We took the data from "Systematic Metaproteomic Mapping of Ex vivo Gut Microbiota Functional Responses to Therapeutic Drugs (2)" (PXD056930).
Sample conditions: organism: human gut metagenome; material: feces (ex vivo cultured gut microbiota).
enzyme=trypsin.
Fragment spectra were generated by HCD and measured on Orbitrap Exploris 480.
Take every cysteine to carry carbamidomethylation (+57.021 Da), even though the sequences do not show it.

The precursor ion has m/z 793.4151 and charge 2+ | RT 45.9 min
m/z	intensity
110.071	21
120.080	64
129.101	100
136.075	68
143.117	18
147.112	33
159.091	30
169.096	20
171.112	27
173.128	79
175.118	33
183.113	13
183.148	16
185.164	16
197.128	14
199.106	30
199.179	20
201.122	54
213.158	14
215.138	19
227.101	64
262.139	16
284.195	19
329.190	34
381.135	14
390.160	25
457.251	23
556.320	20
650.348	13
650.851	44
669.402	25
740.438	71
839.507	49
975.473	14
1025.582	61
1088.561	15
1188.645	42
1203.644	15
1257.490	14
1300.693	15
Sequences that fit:
1) GNPEYWVALVQPGR (90%)
Calculated monoisotopic mass: 1584.8049 Da
Precursor error: +6.8 ppm
Bond coverage: 9 of 13
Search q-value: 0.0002
Neutral mass: 1584.816 Da
Peak assignments: y1 (175.12), y3 (329.19), y4 (457.25), y5 (556.32), y6 (669.40), y7 (740.44), y8 (839.51), y9 (1025.58), y10 (1188.65), y11-H2O^2 (650.35), b4-NH3 (381.14), internal VAL (284.20), immonium Y (136.08), immonium W (159.09)